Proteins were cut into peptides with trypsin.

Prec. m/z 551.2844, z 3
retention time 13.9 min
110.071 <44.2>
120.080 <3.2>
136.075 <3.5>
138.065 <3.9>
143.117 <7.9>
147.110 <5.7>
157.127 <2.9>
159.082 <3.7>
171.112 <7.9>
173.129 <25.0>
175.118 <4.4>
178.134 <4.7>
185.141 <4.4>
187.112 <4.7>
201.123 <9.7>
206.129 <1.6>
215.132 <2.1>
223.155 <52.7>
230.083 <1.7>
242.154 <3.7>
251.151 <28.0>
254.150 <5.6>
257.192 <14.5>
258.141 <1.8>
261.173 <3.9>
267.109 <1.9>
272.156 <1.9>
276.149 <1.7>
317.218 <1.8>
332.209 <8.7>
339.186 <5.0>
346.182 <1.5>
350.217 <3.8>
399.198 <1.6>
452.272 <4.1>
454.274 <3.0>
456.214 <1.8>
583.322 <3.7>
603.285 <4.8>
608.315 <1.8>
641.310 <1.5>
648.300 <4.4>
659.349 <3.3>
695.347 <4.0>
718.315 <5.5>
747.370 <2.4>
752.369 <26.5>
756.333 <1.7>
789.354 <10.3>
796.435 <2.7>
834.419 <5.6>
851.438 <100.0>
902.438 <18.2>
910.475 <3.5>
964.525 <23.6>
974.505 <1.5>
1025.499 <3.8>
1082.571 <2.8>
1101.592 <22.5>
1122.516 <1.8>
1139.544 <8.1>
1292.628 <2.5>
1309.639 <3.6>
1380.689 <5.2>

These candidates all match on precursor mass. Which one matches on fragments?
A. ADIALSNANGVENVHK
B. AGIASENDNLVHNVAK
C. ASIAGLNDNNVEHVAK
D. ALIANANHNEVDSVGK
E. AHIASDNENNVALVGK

C (ASIAGLNDNNVEHVAK).

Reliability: 99%
Annotation: imm H 110.07; y1 147.11; y2-NH3 201.12; b3-H2O 254.15; b3 272.16; y3 317.22; y4 454.27; y5 583.32; y7 796.44; y8 910.48; y9 1025.50; y10-NH3 1122.52; y10 1139.54; y12-NH3 1292.63; y12 1309.64; y13 1380.69
Probably mixed in: TVLADFGHDK/2 at m/z 551.78, with y3 399.20; y5 603.29; y6 718.32; y7 789.35; y8 902.44